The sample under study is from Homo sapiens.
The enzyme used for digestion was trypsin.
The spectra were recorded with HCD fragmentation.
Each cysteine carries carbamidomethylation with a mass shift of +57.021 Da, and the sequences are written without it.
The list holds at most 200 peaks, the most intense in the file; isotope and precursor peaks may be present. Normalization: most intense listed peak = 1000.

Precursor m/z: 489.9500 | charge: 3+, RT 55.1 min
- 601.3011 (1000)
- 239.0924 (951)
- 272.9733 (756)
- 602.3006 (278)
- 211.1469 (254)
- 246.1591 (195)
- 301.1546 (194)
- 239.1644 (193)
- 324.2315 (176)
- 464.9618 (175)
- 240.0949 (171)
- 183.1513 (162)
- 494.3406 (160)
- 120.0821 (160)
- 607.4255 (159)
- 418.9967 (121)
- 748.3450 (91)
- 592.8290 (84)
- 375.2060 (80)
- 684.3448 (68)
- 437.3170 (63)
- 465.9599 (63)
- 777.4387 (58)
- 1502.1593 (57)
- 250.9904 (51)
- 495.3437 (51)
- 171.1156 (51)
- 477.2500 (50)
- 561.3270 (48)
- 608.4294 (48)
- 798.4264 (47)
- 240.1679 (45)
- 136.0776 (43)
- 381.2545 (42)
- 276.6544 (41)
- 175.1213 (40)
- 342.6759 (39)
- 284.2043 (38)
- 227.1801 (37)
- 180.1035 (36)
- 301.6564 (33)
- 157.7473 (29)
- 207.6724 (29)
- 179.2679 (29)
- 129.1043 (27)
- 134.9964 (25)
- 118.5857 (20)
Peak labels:
175.1213	y1+ +R
246.1591	y2+ +A
375.2060	y3+ +E
601.3011	y5+ +PE
301.1546	y5++
748.3450	y6+ +M(+15.99)
592.8290	y10++
171.1156	b2+ +LG
284.2043	b3+ +L
381.2545	b4+ +P
494.3406	b5+ +L
607.4255	b6+ +L
684.3448	y6-CH4SO+
324.2315	int. LPL
437.3170	int. LPLL
301.6564	y5++ isotope
495.3437	b5+ isotope
602.3006	y5+ isotope
608.4294	b6+ isotope
Putative peptide: LGLPLLLM(+15.99)PEEAR (99%)
Monoisotopic mass: 1466.8167 Da
Explained intensity: 43%
Protein match: tRNA-splicing endonuclease subunit Sen34 (TSEN34, Q9BSV6)
Residues: 46-58
Species: Homo sapiens
Stretches of unproven order: L1-G2, P9-E10